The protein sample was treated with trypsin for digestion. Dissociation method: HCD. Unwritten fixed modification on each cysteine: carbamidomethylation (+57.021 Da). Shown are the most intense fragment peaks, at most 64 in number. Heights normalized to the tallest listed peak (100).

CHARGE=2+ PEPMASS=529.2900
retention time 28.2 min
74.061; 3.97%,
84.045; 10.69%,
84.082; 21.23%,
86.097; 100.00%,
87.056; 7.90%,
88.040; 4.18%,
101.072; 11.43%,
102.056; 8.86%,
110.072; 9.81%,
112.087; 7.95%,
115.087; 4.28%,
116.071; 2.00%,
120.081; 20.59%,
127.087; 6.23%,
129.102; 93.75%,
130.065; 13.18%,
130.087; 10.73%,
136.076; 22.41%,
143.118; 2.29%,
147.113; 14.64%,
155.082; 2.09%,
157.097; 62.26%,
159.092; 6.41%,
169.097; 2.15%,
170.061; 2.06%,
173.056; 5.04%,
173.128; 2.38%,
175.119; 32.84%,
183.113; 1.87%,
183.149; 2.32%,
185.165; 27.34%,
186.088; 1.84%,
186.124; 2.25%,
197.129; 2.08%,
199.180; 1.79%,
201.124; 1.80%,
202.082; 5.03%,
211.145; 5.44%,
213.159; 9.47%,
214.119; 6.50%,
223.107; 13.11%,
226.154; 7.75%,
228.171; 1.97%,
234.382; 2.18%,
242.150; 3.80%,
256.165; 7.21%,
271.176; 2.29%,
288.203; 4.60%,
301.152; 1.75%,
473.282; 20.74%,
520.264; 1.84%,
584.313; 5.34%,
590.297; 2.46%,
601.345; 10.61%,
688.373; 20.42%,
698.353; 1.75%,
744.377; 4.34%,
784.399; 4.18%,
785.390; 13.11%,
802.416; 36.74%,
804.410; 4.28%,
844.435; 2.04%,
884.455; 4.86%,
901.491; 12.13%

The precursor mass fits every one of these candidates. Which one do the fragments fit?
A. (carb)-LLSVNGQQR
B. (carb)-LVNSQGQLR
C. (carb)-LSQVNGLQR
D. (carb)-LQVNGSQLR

B
In terms of matched b and y ions, the counts are 3 for A, 9 for B, 4 for C and 4 for D.

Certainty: 0.99
Annotation:
* 175.119 = y1
* 288.203 = y2
* 473.282 = y4
* 601.345 = y5
* 688.373 = y6
* 802.416 = y7
* 901.491 = y8
* 157.097 = b1
* 256.165 = b2
* 271.176 = y2-NH3
* 584.313 = y5-NH3
* 784.399 = y7-H2O
* 785.390 = y7-NH3
* 884.455 = y8-NH3
* 129.102 = a1
* 228.171 = a2
* 186.088 = internal QG
* 186.124 = internal VN-CO
* 202.082 = internal NS
* 214.119 = internal VN
* 242.150 = internal QL
* 301.152 = internal VNS
* 84.045 = immonium Q-NH3
* 86.097 = immonium L/I
* 87.056 = immonium N
* 101.072 = immonium Q
* 112.087 = immonium R-NH3